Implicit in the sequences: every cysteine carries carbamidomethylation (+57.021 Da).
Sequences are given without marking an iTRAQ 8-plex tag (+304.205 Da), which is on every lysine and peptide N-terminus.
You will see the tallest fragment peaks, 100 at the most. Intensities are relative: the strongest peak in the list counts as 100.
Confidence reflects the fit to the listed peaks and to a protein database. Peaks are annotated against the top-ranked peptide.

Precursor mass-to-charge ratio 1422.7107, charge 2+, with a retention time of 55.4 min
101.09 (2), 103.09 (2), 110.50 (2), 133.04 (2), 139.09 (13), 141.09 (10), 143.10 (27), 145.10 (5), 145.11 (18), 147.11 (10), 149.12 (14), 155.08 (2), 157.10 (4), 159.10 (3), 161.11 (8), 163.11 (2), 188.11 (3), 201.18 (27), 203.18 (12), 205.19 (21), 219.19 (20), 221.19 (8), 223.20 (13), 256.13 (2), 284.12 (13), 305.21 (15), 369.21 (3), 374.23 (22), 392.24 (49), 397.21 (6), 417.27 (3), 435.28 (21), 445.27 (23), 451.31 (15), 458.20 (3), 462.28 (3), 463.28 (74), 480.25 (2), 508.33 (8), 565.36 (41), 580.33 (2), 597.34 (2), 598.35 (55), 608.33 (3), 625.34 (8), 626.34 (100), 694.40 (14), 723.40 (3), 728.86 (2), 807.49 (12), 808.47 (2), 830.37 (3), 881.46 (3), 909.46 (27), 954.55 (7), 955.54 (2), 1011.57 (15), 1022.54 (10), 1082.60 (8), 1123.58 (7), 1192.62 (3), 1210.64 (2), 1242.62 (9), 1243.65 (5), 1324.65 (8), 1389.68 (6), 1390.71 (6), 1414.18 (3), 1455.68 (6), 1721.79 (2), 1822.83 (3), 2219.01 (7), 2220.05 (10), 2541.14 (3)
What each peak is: 451.31 = y1 +K, 508.33 = y2 +G, 565.36 = y3 +G, 694.40 = y4 +E, 807.49 = y5 +L, 954.55 = y6 +F, 1011.57 = y7 +G, 1082.60 = y8 +A, 1242.62 = y9 +C, 1389.68 = y10 +F, 1721.79 = y13 +SNM, 1822.83 = y14 +T, 392.24 = b1 +S, 463.28 = b2 +A, 626.34 = b3 +Y, 723.40 = b4 +P, 909.46 = b6 +GE, 1022.54 = b7 +I, 1123.58 = b8 +T, 1210.64 = b9 +S, 1324.65 = b10 +N, 1455.68 = b11 +M, 445.27 = b2-H2O, 608.33 = b3-H2O, 1192.62 = b9-H2O, 435.28 = a2, 598.35 = a3, 881.46 = a6, 1414.18 = precursor-NH3 2+, 155.08 = PG internal, 284.12 = PGE internal, 133.04 = Imm-C(cam), 305.21 = cleaved tag
Interpretation: SAYPGEITSNMFCAGFLEGGK (prob. 0.99)
Mods: only the fixed ones | Calculated monoisotopic mass: 2843.4084 Da | Bond coverage: 19 of 20 | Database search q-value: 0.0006 | Protein match: trypsin (A0A219KP13) | Protein positions: 166-186 | Protein's organism: Ctenopharyngodon idella | Precursor neutral mass: 2843.407 Da

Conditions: Proteins were digested with trypsin. Data were collected on Q Exactive.